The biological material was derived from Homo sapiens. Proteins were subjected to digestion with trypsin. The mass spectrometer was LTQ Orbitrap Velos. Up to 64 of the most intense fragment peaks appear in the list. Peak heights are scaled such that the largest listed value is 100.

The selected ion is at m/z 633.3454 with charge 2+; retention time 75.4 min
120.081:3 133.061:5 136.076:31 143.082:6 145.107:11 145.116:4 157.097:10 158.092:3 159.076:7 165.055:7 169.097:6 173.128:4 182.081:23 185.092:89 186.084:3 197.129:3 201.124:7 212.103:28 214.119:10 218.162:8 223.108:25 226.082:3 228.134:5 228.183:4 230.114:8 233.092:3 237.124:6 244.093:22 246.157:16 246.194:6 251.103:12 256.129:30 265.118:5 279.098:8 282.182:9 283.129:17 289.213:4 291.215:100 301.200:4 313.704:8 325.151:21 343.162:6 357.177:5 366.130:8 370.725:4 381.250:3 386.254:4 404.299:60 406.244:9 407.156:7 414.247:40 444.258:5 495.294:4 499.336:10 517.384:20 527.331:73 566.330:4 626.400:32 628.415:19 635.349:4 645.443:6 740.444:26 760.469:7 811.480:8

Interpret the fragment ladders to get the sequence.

The 2+ precursor ion, m/z 633.3454, has neutral mass 1264.676 Da.

With water plus a proton (19.018) as the starting point, the y ladder from the C-terminus reads:
y1 291.215: +272.197 = K(+144.10)
y2 404.299: +113.084 = L/I
y3 517.384: +113.085 = L/I
y4 645.443: +128.059 = Q
y5 760.469: +115.026 = D
MH+ - last y ion: 505.21 = an unassigned stretch

b ions read from the N-terminal end; the starting point is a proton (1.007):
b2 185.092: +184.085 = possibly P + S (order not shown)
b3 256.129: +71.037 = A
b4 343.162: +87.033 = S

From b 343.162, y 760.469 and the neutral mass: 163.06 = Y

These steps get as far as <gap 184.085>ASYDQLLK[iTRAQ4plex], leaving the gaps open. Mass does not tell L from I, so L stands for either.

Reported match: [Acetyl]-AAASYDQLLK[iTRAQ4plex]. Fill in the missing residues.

184.085 Da is [Acetyl]-AA, whose residues add up to 184.085.
Peptide mass: 1264.679 Da (calculated).

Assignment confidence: 0.99
What each peak is:
| m/z | ion |
|---|---|
| 136.076 | imm Y |
| 143.082 | int(AA) |
| 157.097 | a(2) |
| 159.076 | int(AS) |
| 185.092 | b(2) |
| 212.103 | int(AAS-H2O) |
| 223.108 | int(SY-CO) |
| 228.134 | a(3) |
| 230.114 | int(AAS) |
| 233.092 | int(SY-H2O) |
| 244.093 | int(DQ) |
| 251.103 | int(SY) |
| 256.129 | b(3) |
| 279.098 | int(YD) |
| 291.215 | y(1) |
| 325.151 | b(4)-H2O |
| 343.162 | b(4) |
| 357.177 | int(DQL) |
| 366.130 | int(SYD) |
| 404.299 | y(2) |
| 407.156 | int(YDQ) |
| 517.384 | y(3) |
| 628.415 | y(4)-NH3 |
| 645.443 | y(4) |
| 760.469 | y(5) |